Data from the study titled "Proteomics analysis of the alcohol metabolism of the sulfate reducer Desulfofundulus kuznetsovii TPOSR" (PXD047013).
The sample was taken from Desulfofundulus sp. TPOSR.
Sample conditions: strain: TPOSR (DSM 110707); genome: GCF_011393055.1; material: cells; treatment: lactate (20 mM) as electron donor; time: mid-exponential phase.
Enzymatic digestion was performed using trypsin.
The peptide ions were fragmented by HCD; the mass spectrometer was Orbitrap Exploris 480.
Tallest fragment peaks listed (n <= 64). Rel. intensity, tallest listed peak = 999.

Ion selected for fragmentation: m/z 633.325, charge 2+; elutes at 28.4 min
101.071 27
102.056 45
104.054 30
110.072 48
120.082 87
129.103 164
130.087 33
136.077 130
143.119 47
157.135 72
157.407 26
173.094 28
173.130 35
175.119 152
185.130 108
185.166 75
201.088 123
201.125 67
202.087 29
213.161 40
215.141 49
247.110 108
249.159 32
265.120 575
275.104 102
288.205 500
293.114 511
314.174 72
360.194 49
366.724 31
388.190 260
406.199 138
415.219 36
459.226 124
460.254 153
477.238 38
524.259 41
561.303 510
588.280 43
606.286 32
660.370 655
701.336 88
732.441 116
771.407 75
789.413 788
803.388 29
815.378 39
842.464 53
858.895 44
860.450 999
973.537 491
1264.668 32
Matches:
1. EYLAEVTGDIR (almost certain, 99%)
Formula: C55H88N14O20
Calculated mass: 1264.6299 Da
Share of listed intensity explained: 83%
Bonds covered: 8 of 10
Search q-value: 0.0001
Protein match: histidine kinase (SAMN02745219_00273, A0A1M6B1D6)
Position in protein: 117-127
Observed mass: 1264.635 Da
Order taken from the database: E1-Y2, G8-D9
Peak identities: {"a1": 102.056, "immonium Y": 136.077, "internal LA-CO": 157.135, "internal AE-CO": 173.094, "internal VT-CO": 173.130, "y1": 175.119, "internal LA": 185.130, "internal AE": 201.088, "internal VT": 201.125, "a2": 265.120, "b2-H2O": 275.104, "y2": 288.205, "b2": 293.114, "internal LAE": 314.174, "b3-H2O": 388.190, "b3": 406.199, "b4-H2O": 459.226, "y4": 460.254, "b4": 477.238, "y5": 561.303, "b5": 606.286, "y6": 660.370, "y7-H2O": 771.407, "y7": 789.413, "y8": 860.450, "y9": 973.537}